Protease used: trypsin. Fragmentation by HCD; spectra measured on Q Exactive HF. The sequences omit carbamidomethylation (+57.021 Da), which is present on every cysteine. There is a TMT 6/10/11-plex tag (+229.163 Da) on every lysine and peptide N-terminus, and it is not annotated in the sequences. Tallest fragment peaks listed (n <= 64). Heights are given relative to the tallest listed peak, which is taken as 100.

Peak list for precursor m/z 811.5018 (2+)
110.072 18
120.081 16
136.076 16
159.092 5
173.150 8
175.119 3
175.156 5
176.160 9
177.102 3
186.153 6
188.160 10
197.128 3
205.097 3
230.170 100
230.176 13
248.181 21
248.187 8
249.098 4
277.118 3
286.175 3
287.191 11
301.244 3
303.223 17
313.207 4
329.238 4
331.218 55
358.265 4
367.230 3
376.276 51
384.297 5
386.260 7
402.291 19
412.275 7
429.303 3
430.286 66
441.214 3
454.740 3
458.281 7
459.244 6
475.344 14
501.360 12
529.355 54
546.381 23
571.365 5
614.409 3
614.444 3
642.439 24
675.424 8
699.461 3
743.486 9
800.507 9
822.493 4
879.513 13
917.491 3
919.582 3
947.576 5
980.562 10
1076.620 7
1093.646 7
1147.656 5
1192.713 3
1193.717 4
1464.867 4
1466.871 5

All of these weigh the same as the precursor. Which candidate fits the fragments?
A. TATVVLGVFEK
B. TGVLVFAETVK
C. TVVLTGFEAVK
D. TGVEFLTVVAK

Option C.

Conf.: 99%
Ions assigned:
mz,ion
376.28,y1
475.34,y2
546.38,y3
675.42,y4
822.49,y5
879.51,y6
980.56,y7
1093.65,y8
1192.71,y9
331.22,b1
430.29,b2
529.36,b3
642.44,b4
743.49,b5
800.51,b6
947.58,b7
1076.62,b8
1147.66,b9
358.27,y1-H2O
412.28,b2-H2O
303.22,a1
402.29,a2
501.36,a3
614.44,a4
919.58,a7
177.10,int GF-CO
205.10,int GF
277.12,int FE
120.08,Imm-F
230.17,intact tag
1193.72,y9 isotope